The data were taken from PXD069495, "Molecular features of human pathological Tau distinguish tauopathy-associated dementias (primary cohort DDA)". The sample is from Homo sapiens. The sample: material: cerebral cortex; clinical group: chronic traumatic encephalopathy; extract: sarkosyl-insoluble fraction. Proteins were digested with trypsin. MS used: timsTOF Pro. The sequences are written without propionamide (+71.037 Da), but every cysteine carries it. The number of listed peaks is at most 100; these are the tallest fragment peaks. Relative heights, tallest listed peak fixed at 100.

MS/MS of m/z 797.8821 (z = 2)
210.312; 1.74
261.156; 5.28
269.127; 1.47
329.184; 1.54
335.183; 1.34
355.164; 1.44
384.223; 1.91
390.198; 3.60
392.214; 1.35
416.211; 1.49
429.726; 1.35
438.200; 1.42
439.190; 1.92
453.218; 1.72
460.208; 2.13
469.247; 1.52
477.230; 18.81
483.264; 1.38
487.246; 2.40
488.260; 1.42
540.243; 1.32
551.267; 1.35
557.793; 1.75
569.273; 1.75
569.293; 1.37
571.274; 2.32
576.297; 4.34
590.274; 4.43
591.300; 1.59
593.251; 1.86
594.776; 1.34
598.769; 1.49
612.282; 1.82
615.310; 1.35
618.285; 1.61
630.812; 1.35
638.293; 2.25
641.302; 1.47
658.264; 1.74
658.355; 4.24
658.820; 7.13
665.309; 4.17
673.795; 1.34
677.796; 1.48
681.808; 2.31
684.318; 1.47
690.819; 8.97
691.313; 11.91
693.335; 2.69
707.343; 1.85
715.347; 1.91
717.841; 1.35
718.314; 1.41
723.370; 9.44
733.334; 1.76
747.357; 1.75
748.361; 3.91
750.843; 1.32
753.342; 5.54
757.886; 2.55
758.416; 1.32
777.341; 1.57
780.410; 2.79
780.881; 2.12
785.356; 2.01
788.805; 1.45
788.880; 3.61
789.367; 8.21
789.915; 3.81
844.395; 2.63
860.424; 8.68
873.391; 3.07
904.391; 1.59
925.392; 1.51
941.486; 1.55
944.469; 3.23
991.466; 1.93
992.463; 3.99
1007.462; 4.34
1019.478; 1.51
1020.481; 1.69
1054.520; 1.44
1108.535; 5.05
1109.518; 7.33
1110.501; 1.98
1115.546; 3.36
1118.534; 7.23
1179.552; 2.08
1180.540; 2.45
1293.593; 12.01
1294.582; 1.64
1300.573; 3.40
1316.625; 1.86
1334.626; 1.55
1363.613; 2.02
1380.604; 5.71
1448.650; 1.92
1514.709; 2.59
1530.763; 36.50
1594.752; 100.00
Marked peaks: 261.156 [y2 +NK] | 390.198 [y3 +E] | 477.230 [y4 +S] | 576.297 [y5 +V] | 723.370 [y6 +F] | 860.424 [y7 +H] | 1007.462 [y8 +M[+15.9949]] | 1179.552 [y10 +AT] | 590.274 [y10^2] | 1293.593 [y11 +N] | 1380.604 [y12 +S] | 690.819 [y12^2] | 747.357 [y13^2 +L] | 416.211 [b4] | 487.246 [b5 +A] | 1019.478 [b9] | 1118.534 [b10 +V] | 1334.626 [b12 +SE] | 1448.650 [b13 +N] | 460.208 [y4-NH3] | 1115.546 [y10-CH4SO] | 638.293 [y11-H2O^2] | 1316.625 [y12-CH4SO] | 1363.613 [y12-NH3] | 658.820 [y12-CH4SO^2] | 681.808 [y12-H2O^2] | 469.247 [b5-H2O] | 571.274 [b6-NH3] | 718.314 [b7-NH3] | 594.776 [b11-NH3^2] | 991.466 [a9] | 788.880 [parent-H2O^2] | 789.367 [parent-NH3^2] | 1594.752 [parent] | 1020.481 [b9+i]
Sequence: TLSNATM[+15.9949]HFVSENK (almost certain)
Calculated mass: 1593.7457 Da | Precursor error: +2.5 ppm | Share of listed intensity explained: 57% | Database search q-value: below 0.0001 | Observed mass: 1593.750 Da | Order taken from the database: none